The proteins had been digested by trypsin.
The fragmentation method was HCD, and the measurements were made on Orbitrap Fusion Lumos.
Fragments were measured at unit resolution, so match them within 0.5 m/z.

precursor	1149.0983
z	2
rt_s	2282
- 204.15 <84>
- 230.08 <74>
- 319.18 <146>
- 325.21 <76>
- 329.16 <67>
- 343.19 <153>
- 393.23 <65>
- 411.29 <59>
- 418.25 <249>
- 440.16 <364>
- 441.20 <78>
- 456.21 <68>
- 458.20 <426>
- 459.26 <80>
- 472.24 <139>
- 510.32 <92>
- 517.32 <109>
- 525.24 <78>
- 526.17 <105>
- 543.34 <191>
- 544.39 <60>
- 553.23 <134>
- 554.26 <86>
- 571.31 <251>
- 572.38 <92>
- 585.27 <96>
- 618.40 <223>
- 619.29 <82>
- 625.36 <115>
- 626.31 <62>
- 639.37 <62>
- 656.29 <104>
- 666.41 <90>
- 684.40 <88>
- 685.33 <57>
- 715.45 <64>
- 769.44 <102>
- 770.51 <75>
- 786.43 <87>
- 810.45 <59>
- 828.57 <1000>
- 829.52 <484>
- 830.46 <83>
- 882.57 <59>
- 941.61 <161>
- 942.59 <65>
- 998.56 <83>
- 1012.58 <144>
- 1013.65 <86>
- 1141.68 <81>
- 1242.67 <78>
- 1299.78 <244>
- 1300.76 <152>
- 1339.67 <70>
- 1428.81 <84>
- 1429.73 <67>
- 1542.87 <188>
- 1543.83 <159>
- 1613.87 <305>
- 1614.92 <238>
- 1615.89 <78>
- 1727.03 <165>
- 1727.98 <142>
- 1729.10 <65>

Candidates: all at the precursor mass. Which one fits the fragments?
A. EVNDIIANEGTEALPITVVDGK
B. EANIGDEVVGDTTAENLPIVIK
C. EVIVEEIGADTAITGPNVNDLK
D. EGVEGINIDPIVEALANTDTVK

The answer is A, EVNDIIANEGTEALPITVVDGK. Compare the matched b and y ions: 20 for A, 4 for B, 6 for C and 3 for D.

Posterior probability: 99%
Fragment ions: 204.15 = y(2), 319.18 = y(3), 325.21 = b(3)-H2O, 343.19 = b(3), 418.25 = y(4), 440.16 = b(4)-H2O, 458.20 = b(4), 459.26 = b(4) isotope, 517.32 = y(5), 543.34 = a(5), 553.23 = b(5)-H2O, 571.31 = b(5), 572.38 = b(5) isotope, 618.40 = y(6), 619.29 = y(6) isotope, 666.41 = b(6)-H2O, 684.40 = b(6), 810.45 = y(8)-H2O, 828.57 = y(8), 829.52 = y(8) isotope, 941.61 = y(9), 942.59 = y(9) isotope, 998.56 = b(9), 1012.58 = y(10), 1013.65 = y(10) isotope, 1141.68 = y(11), 1242.67 = y(12), 1299.78 = y(13), 1300.76 = y(13) isotope, 1339.67 = b(13)-NH3, 1428.81 = y(14), 1429.73 = y(14) isotope, 1542.87 = y(15), 1543.83 = y(15) isotope, 1613.87 = y(16), 1614.92 = y(16) isotope, 1727.03 = y(17), 1727.98 = y(17) isotope